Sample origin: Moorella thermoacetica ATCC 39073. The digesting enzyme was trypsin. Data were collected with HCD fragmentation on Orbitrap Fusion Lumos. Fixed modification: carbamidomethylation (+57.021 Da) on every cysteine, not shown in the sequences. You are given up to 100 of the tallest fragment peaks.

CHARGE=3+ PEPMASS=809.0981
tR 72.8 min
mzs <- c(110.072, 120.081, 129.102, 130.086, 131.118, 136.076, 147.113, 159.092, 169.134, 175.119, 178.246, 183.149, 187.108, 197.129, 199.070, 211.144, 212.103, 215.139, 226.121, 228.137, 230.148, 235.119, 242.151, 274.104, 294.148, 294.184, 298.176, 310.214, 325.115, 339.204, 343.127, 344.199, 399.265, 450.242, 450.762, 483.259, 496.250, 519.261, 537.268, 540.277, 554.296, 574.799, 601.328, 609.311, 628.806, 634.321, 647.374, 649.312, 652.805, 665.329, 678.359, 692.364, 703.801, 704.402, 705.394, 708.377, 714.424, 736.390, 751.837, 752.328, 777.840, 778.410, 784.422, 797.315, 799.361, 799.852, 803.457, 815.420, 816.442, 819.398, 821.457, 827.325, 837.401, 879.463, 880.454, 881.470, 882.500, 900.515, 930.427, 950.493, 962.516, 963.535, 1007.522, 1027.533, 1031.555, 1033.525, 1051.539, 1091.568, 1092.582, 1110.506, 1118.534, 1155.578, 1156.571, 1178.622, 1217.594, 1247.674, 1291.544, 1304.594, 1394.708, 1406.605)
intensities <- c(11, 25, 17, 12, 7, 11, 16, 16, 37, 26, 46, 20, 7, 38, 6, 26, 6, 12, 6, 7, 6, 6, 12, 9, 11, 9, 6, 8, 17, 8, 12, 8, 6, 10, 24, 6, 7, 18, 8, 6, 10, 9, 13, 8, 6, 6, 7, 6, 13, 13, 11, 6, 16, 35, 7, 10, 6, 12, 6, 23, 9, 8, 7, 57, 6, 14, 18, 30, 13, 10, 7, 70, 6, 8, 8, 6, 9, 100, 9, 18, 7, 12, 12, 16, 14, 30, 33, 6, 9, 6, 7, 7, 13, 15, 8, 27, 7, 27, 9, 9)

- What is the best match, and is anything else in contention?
  - LTTPHGTIETPVFMPVGTQATVK, firm

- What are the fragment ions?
  147.113  y1
647.374  y6
704.402  y7
803.457  y8
900.515  y9
450.762  y9^2+
1031.555  y10
1178.622  y11
215.139  b2
708.377  b7
821.457  b8
950.493  b9
1051.539  b10
574.799  b11^2+
1247.674  b12
129.102  y1-H2O
130.086  y1-NH3
882.500  y9-H2O
197.129  b2-H2O
298.176  b3-H2O
1033.525  b10-H2O
344.199  int. PVF
483.259  int. PVGTQ
554.296  int. PVGTQA
110.072  immonium H
120.081  immonium F
Looks chimeric with: DGTSVEFTIGSNIM[Oxidation]K, 2+, precursor 807.89. Ions: b3 274.104, y2 294.148, y6 665.329, y7 778.410, y8 879.463, y10 1155.578